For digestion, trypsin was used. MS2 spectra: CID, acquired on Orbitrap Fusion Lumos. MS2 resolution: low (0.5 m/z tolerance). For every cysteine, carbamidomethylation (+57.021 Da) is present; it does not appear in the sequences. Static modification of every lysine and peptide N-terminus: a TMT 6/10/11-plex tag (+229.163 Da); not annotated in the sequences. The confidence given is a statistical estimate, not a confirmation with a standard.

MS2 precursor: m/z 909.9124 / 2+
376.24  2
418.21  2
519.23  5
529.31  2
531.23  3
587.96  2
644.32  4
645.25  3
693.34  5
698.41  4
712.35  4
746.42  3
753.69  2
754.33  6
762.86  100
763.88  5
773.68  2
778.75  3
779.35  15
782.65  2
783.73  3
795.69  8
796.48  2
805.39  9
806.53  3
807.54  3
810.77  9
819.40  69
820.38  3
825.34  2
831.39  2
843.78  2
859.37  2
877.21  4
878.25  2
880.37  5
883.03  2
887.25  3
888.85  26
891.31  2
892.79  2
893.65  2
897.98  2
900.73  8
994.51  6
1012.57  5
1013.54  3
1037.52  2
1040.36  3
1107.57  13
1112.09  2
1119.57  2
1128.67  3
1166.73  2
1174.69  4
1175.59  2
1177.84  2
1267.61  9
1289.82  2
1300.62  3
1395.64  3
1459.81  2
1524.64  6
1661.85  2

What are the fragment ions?
519.23: b(2); 712.35: y(5); 779.35: b(4); 825.34: y(6); 880.37: b(5); 994.51: b(6); 1107.57: b(7); 1267.61: b(8); 1300.62: y(10); 1395.64: b(9); 1524.64: b(10)

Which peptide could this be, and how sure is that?
CEPYTNLCQEIY
Assignment confidence: 99%